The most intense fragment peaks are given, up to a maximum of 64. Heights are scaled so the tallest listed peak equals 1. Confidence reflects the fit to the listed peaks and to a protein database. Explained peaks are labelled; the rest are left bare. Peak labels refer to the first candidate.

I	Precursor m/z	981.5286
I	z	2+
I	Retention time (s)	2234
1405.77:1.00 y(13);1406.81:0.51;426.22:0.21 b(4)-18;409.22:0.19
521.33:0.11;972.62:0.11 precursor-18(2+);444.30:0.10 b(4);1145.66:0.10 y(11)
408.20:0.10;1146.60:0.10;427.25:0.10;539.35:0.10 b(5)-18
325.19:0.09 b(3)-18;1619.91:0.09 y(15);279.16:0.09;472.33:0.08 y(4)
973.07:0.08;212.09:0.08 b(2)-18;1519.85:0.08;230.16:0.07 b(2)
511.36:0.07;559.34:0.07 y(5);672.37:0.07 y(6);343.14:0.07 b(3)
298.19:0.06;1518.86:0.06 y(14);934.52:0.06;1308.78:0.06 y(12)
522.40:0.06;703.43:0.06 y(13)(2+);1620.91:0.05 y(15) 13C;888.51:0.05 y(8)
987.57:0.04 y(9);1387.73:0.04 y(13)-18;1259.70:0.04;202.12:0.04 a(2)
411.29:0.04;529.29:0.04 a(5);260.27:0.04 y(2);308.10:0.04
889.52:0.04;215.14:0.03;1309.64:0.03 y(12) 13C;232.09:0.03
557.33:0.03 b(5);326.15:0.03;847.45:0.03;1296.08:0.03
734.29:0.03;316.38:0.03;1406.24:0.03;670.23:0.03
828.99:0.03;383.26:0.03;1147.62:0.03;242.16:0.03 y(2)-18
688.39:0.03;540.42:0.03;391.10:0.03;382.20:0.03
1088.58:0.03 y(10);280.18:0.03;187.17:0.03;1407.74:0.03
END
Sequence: QTITLPYGTVTDISPDIK (confidence 99%)
Elemental formula: C88H144N20O30
Calculated mass: 1961.0357 Da
Precursor error: +3.5 ppm
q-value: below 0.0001
Source protein: Transcription termination factor FttA (fttA, A9A2U6)
Position in protein: 313-330
Observed mass: 1961.043 Da

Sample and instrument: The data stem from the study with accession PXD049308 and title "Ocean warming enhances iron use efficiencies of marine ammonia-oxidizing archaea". The sample under study is from Nitrosopumilus maritimus SCM1. Sample conditions: strain: SCM1; material: whole cells; medium: trace metal clean medium with 1 mM ammonia. Peptides were generated by digestion with trypsin. The spectra were recorded on Orbitrap Fusion. MS2 resolution: low (0.5 m/z tolerance).